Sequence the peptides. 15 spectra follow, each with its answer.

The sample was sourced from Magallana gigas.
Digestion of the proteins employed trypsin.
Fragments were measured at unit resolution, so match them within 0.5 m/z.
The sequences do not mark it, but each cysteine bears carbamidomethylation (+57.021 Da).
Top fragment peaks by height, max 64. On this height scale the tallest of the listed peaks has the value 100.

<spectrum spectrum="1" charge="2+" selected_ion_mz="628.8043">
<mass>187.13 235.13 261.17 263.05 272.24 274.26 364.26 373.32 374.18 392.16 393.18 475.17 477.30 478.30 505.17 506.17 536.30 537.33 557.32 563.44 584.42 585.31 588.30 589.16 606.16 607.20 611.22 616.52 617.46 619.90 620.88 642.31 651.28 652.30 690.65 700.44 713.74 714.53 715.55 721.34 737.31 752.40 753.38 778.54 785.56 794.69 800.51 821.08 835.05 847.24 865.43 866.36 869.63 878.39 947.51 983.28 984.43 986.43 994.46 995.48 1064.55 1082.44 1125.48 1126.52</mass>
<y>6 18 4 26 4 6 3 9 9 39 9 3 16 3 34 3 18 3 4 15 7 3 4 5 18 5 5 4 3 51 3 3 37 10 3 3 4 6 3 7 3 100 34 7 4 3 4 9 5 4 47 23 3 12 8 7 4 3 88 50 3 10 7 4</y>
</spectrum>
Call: MMEITDYVVR
Estimated probability: 0.99
Peak annotations: 752.40 -> y6, 994.46 -> y8, 619.90 -> p-H2O^2, 995.48 -> y8 M+1, 865.43 -> y7, 392.16 -> b3, 651.28 -> y5, 753.38 -> y6 M+1, 505.17 -> b4, 263.05 -> b2, 866.36 -> y7 M+1, 235.13 -> a2, 606.16 -> b5, 536.30 -> y4, 477.30 -> a4, 563.44 -> y9^2, 652.30 -> y5 M+1, 1082.44 -> b9, 373.32 -> y3, 393.18 -> b3 M+1, 721.34 -> b6, 983.28 -> b8, 1125.48 -> y9, 274.26 -> y2, 607.20 -> b5 M+1, 1126.52 -> y9 M+1, 588.30 -> b5-H2O, 984.43 -> b8 M+1, 506.17 -> b4 M+1, 1064.55 -> b9-H2O, 537.33 -> y4 M+1

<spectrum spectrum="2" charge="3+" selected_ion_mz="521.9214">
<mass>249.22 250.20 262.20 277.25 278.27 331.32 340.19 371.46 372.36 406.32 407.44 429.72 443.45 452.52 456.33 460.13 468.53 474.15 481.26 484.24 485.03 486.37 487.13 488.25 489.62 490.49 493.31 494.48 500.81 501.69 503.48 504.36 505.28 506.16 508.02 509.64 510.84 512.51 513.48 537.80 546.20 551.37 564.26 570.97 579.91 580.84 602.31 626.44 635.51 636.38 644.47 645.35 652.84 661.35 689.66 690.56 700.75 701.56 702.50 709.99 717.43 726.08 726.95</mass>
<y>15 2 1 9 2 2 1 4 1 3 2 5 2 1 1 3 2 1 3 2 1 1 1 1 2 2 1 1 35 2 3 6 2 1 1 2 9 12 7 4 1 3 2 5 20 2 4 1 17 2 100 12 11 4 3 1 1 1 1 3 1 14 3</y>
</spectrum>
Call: LYEGTPNKPAACDK
Estimated probability: 0.99
Peak annotations: 644.47 -> y12^2, 500.81 -> y9^2 or b9^2, 579.91 -> y11^2, 635.51 -> y12-H2O^2, 249.22 -> a2, 726.08 -> y13^2, 277.25 -> b2, 406.32 -> b3, 551.37 -> y10^2

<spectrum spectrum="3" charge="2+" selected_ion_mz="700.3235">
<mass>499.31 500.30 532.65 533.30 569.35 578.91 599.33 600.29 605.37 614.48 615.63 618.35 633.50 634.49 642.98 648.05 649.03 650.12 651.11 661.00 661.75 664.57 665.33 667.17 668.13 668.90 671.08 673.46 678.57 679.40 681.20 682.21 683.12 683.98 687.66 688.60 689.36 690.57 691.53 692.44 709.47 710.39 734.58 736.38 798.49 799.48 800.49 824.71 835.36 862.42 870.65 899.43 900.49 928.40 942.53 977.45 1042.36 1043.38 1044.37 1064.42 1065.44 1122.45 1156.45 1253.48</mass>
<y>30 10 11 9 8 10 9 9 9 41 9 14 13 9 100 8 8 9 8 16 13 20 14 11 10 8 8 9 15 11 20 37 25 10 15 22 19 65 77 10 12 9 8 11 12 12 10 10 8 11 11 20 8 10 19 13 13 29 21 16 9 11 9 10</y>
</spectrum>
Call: DGYSDEDKVLMK
Estimated probability: 0.99
Peak annotations: 642.98 -> y11^2, 691.53 -> p-H2O^2, 614.48 -> y10^2, 1064.42 -> y9, 618.35 -> y5, 977.45 -> y8, 1122.45 -> b10, 862.42 -> y7, 667.17 -> b6, 1253.48 -> b11, 1065.44 -> y9 M+1

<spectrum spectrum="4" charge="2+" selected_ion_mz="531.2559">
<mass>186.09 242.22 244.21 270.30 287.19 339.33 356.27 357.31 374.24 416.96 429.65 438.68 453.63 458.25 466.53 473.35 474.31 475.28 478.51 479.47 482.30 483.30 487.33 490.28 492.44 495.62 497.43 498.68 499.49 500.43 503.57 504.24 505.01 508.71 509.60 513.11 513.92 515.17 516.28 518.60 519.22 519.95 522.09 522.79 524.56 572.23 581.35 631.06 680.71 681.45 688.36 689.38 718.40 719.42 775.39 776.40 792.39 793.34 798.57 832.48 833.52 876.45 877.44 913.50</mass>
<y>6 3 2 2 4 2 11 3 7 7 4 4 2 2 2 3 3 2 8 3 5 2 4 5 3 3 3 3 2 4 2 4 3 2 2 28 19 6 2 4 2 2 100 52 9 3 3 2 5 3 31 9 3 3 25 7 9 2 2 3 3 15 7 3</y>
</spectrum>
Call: NATSPTPMSR
Estimated probability: 0.99
Peak annotations: 522.09 -> p-H2O^2, 688.36 -> y6, 775.39 -> y7, 876.45 -> y8, 356.27 -> b4-H2O, 689.38 -> y6 M+1, 776.40 -> y7 M+1, 877.44 -> y8 M+1, 374.24 -> b4, 186.09 -> b2, 490.28 -> y4, 287.19 -> b3, 572.23 -> b6, 244.21 -> y2-H2O

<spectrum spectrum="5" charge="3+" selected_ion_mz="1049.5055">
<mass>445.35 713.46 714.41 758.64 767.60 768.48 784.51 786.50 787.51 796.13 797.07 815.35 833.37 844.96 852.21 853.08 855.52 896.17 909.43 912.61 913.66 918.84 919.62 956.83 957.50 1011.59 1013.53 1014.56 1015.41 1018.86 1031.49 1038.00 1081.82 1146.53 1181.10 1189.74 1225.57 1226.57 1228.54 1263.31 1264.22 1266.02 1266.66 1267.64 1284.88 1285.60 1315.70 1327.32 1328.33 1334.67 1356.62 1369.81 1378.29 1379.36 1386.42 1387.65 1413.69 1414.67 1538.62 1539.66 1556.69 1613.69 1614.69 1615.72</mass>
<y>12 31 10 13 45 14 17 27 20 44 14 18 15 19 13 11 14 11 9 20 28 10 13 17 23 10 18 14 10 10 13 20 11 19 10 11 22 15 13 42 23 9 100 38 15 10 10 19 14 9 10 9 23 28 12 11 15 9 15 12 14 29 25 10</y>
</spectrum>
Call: DYLTEFSEHYASLGPPNPDNLPEDGKLK
Estimated probability: 0.99
Peak annotations: 767.60 -> y14^2, 796.13 -> y15^2, 1263.31 -> y23^2, 713.46 -> b12-H2O^2, 1613.69 -> b14, 786.50 -> y7, 1614.69 -> b14 M+1, 1378.29 -> y25^2, 1225.57 -> y11, 1146.53 -> y21^2, 1013.53 -> y9, 1226.57 -> y11 M+1, 1538.62 -> b13-H2O, 1014.56 -> y9 M+1, 1556.69 -> b13, 445.35 -> y4, 1539.66 -> b13-H2O M+1, 1189.74 -> y22^2, 896.17 -> y17^2, 1081.82 -> y20^2, 1356.62 -> b11, 1285.60 -> b10

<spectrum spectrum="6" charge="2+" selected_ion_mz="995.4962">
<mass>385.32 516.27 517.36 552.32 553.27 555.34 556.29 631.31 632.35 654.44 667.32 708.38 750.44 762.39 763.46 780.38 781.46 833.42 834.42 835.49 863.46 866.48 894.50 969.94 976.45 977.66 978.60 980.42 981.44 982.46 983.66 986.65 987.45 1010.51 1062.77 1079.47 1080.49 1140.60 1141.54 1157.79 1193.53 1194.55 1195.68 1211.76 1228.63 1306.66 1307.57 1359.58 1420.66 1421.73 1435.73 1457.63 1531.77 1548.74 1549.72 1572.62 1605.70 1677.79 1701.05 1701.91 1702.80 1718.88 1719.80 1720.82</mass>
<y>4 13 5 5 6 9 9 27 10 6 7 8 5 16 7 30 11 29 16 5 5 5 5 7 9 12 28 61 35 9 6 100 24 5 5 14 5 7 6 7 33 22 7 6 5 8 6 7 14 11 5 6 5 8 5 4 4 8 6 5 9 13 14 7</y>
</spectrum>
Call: QLAEQNLNVFAMDMIPR
Estimated probability: 0.99
Peak annotations: 986.65 -> p-H2O^2, 980.42 -> y8, 981.44 -> y8 M+1, 1193.53 -> y10, 780.38 -> b7-NH3, 833.42 -> y7, 631.31 -> y5, 1194.55 -> y10 M+1, 762.39 -> y6, 834.42 -> y7 M+1, 1079.47 -> y9, 1420.66 -> y12, 1719.80 -> b15 M+1, 516.27 -> y4, 1718.88 -> b15, 1421.73 -> y12 M+1, 781.46 -> b7-NH3 M+1, 632.35 -> y5 M+1, 1677.79 -> y14, 1548.74 -> y13, 1306.66 -> y11, 763.46 -> y6 M+1, 1359.58 -> b12, 667.32 -> b6-NH3, 1140.60 -> b10-NH3, 1307.57 -> y11 M+1, 1457.63 -> b13-NH3, 553.27 -> b5-NH3, 1141.54 -> b10-NH3 M+1, 1549.72 -> y13 M+1, 1228.63 -> b11, 894.50 -> b8-NH3, 517.36 -> y4 M+1, 1080.49 -> y9 M+1, 1531.77 -> y13-NH3, 552.32 -> b5-H2O, 1010.51 -> b9, 1605.70 -> b14, 385.32 -> y3

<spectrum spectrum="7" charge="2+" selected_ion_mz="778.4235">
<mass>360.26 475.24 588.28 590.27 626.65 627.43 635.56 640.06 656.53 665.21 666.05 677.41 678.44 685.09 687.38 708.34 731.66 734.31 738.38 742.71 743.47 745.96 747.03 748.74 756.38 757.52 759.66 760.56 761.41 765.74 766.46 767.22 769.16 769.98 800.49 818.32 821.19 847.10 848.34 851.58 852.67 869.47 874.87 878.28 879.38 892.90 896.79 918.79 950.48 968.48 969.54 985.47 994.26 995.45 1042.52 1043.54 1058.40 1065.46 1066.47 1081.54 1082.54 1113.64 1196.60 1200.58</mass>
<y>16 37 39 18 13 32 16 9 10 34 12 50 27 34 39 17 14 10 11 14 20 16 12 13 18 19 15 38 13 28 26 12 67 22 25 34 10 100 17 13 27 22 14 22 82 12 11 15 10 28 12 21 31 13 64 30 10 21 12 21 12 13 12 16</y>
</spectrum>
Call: LIESAGGQIVIDGQR
Estimated probability: 0.99
Peak annotations: 769.16 -> p-H2O^2, 1042.52 -> y10, 687.38 -> y6, 588.28 -> y5, 475.24 -> y4, 665.21 -> y13^2, 1043.54 -> y10 M+1, 968.48 -> b10 or y9-NH3, 800.49 -> y7, 869.47 -> b9, 985.47 -> y9, 1081.54 -> b11, 756.38 -> b8, 360.26 -> y3, 1200.58 -> y12, 1113.64 -> y11, 1082.54 -> b11 M+1, 1196.60 -> b12, 738.38 -> b8-H2O, 950.48 -> b10-H2O

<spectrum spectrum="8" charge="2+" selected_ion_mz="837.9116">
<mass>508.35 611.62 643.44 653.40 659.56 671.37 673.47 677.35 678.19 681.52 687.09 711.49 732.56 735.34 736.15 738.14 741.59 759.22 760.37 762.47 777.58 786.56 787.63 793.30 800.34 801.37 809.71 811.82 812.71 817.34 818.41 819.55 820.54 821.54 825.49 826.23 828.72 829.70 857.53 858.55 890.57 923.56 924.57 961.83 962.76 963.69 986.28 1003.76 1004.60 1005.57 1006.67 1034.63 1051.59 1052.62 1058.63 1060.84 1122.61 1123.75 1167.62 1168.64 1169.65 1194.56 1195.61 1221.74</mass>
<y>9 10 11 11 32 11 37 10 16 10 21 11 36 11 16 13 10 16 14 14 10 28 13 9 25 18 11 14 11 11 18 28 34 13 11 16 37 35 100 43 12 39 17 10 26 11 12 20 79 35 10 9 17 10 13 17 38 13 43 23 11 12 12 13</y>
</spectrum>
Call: GTYWYFPGADELKK
Estimated probability: 0.99
Peak annotations: 857.53 -> y8, 1004.60 -> y9, 858.55 -> y8 M+1, 1167.62 -> y10, 828.72 -> p-H2O^2, 1005.57 -> y9 M+1, 800.34 -> b6-H2O, 1168.64 -> y10 M+1, 818.41 -> b6, 653.40 -> b5-H2O, 671.37 -> b5, 508.35 -> b4

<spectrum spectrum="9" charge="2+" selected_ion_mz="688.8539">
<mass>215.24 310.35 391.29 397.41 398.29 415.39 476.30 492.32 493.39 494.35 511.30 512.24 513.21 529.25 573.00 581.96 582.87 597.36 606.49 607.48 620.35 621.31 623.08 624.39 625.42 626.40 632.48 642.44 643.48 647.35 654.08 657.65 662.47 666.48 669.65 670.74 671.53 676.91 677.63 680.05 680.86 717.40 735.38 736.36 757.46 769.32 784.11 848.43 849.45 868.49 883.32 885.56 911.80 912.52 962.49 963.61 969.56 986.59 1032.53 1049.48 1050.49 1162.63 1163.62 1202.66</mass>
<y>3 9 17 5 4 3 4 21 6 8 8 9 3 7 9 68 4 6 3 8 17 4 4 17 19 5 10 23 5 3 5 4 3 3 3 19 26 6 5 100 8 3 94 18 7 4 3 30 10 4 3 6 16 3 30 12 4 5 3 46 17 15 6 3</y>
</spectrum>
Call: LTLSNIDQTSER
Estimated probability: 0.99
Peak annotations: 680.05 -> p-H2O^2, 735.38 -> y6, 581.96 -> y10^2, 1049.48 -> y9, 962.49 -> y8, 848.43 -> y7, 642.44 -> b6, 492.32 -> y4, 625.42 -> b6-NH3, 736.36 -> y6 M+1, 391.29 -> y3, 624.39 -> b6-H2O, 1050.49 -> y9 M+1, 620.35 -> y5, 1162.63 -> y10, 963.61 -> y8 M+1, 632.48 -> y11^2, 849.45 -> y7 M+1, 310.35 -> b3-H2O, 512.24 -> b5-NH3, 573.00 -> y10-H2O^2, 511.30 -> b5-H2O, 757.46 -> b7, 529.25 -> b5, 493.39 -> y4 M+1, 1163.62 -> y10 M+1, 885.56 -> b8, 986.59 -> b9, 643.48 -> b6 M+1, 626.40 -> b6-NH3 M+1, 397.41 -> b4-H2O, 969.56 -> b9-NH3, 868.49 -> b8-NH3, 621.31 -> y5 M+1, 1202.66 -> b11, 513.21 -> b5-NH3 M+1, 717.40 -> y6-H2O, 1032.53 -> y9-NH3, 415.39 -> b4, 215.24 -> b2

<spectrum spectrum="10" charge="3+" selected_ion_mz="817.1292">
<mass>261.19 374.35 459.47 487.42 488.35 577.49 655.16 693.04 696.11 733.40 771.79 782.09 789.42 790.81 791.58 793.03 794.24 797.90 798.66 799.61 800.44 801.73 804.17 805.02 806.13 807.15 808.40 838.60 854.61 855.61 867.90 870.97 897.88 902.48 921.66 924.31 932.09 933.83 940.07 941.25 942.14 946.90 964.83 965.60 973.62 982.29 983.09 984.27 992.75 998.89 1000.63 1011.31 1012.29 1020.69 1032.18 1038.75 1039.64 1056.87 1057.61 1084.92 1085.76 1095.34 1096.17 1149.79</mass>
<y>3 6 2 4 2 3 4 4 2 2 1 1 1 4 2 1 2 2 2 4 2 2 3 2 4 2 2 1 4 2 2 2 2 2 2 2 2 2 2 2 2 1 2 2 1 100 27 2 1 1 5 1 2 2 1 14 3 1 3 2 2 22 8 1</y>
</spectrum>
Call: FLLLPSAIEGSQGIVHLATANLGK
Estimated probability: 0.90
Peak annotations: 982.29 -> y20^2, 1095.34 -> y22^2, 1038.75 -> y21^2, 374.35 -> b3, 854.61 -> y17^2, 655.16 -> y20^3, 693.04 -> y21^3, 487.42 -> b4, 261.19 -> b2, 933.83 -> y19^2, 488.35 -> b4 M+1

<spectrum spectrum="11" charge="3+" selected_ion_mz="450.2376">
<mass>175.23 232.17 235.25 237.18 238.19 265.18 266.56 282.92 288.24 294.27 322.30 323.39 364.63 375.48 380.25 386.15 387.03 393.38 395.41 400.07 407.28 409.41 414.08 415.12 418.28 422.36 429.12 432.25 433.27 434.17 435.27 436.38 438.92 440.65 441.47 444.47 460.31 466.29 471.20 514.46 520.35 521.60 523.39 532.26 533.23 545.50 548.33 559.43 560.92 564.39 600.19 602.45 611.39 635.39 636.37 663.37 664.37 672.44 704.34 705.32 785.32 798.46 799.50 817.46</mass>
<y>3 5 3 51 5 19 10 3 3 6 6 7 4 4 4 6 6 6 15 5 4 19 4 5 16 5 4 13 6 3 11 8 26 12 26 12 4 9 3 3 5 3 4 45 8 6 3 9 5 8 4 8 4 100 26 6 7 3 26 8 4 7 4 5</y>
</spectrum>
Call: KLFADEINWGR
Estimated probability: 0.99
Peak annotations: 532.26 -> y4, 704.34 -> b6, 409.41 -> b7^2, 418.28 -> y3, 432.25 -> a4, 444.47 -> p-H2O^3, 266.56 -> y4^2, 559.43 -> b9^2, 466.29 -> b8^2, 533.23 -> y4 M+1, 705.32 -> b6 M+1, 817.46 -> b7, 232.17 -> y2, 460.31 -> b4, 175.23 -> y1

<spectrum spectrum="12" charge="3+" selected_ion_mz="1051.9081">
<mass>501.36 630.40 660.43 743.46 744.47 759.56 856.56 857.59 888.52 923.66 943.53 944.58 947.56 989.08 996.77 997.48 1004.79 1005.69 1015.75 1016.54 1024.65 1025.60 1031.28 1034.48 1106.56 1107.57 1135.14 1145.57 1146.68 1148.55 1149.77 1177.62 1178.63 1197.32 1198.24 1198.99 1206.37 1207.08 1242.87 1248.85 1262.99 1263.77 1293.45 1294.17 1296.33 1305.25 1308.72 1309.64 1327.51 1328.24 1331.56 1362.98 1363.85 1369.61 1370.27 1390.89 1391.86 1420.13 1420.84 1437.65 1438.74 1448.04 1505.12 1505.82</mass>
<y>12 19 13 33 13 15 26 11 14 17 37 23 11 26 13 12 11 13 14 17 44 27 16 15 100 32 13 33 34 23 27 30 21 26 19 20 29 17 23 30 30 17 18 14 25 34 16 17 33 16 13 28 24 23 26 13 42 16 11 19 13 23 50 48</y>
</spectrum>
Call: DVLQITPHEIKDTLIEMAYSLIEAGLIK
Estimated probability: 0.99
Peak annotations: 1106.56 -> y10, 1024.65 -> b18^2, 943.53 -> y9, 1146.68 -> b10, 743.46 -> y7, 1327.51 -> b23^2, 1107.57 -> y10 M+1, 1177.62 -> y11, 1262.99 -> b22^2, 1206.37 -> b21^2, 1362.98 -> b24^2, 1149.77 -> b20^2, 1197.32 -> b21-H2O^2, 856.56 -> y8, 989.08 -> b17^2, 1242.87 -> y22^2, 1448.04 -> b26^2, 944.58 -> y9 M+1, 1178.63 -> y11 M+1, 630.40 -> y6, 1437.65 -> y13, 1293.45 -> y23^2, 923.66 -> b16^2, 1309.64 -> y12 M+1, 1308.72 -> y12, 744.47 -> y7 M+1, 1438.74 -> y13 M+1, 501.36 -> y5, 857.59 -> y8 M+1, 1004.79 -> y18^2

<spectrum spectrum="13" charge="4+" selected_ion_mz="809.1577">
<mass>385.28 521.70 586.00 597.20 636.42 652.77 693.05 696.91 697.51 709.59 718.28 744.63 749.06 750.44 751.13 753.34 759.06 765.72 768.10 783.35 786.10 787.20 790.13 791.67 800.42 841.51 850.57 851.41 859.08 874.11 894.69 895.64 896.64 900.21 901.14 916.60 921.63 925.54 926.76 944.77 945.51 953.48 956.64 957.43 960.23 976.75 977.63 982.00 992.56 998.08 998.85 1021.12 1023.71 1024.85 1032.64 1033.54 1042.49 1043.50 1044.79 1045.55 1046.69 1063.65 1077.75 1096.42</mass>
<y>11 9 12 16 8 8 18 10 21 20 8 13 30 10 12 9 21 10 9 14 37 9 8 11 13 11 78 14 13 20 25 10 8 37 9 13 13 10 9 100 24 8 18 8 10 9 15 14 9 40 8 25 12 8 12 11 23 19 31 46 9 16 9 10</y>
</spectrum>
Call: ELCPDAKHELELVEADLTKPESWEPAVK
Estimated probability: 0.99
Peak annotations: 944.77 -> y25^3, 850.57 -> y15^2, 998.08 -> y26^3, 786.10 -> y14^2, 900.21 -> y16^2, 1021.12 -> y18^2, 945.51 -> y8, 1042.49 -> y9, 1043.50 -> y9 M+1, 956.64 -> y17^2, 693.05 -> y12^2, 597.20 -> b5-H2O or b10^2, 982.00 -> b17^2, 586.00 -> y10^2, 1032.64 -> b18^2, 925.54 -> b16^2, 768.10 -> b13^2, 1077.75 -> y19^2, 636.42 -> y11^2

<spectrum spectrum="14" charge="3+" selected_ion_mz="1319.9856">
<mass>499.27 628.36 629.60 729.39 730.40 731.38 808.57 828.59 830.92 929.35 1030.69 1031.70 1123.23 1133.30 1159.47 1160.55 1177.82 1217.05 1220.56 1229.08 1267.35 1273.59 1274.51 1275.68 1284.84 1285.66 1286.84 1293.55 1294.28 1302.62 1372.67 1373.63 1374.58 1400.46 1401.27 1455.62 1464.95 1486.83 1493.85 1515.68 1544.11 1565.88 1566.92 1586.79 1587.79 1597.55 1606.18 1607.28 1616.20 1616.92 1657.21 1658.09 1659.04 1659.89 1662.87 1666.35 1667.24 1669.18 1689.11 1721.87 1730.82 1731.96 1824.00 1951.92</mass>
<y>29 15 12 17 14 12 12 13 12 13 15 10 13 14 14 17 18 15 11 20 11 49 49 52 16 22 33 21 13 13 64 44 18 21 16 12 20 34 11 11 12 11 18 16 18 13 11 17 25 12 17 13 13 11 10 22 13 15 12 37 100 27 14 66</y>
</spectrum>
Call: EKPDATPTPSVESVASEASSAASTATLVNETTVTEPSPAK
Estimated probability: 0.90
Peak annotations: 1730.82 -> b35^2, 1372.67 -> y13, 1273.59 -> y12, 1373.63 -> y13 M+1, 499.27 -> y5, 1293.55 -> b27^2, 1400.46 -> b29^2, 1464.95 -> b30^2, 1587.79 -> y15 M+1, 729.39 -> y7, 1284.84 -> b27-H2O^2, 1586.79 -> y15, 628.36 -> y6, 1030.69 -> y10, 1159.47 -> y11, 929.35 -> y9, 828.59 -> y8, 1565.88 -> b32^2, 1515.68 -> b31^2, 1031.70 -> y10 M+1

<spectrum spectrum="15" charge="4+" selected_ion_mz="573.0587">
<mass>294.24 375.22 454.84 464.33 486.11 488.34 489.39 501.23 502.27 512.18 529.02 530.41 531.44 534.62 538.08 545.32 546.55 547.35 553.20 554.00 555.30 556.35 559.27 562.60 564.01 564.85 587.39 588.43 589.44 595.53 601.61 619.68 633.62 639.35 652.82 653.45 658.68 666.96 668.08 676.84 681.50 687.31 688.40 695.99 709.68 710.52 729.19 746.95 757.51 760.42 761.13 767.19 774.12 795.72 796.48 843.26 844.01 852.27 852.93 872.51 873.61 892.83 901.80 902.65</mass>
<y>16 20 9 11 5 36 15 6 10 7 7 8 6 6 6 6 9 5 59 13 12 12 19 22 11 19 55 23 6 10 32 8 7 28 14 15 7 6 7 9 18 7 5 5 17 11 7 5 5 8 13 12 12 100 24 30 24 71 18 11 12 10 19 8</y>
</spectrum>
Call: DFIDHLTHIDPIDGIVLIDK
Estimated probability: 0.90
Peak annotations: 795.72 -> b14^2, 852.27 -> b15^2, 587.39 -> y5, 488.34 -> y4, 601.61 -> b16^3, 588.43 -> y5 M+1, 375.22 -> y3, 901.80 -> b16^2, 709.68 -> b12^2, 294.24 -> y5^2, 489.39 -> y4 M+1, 652.82 -> b11^2, 767.19 -> b13^2, 872.51 -> y8, 757.51 -> y7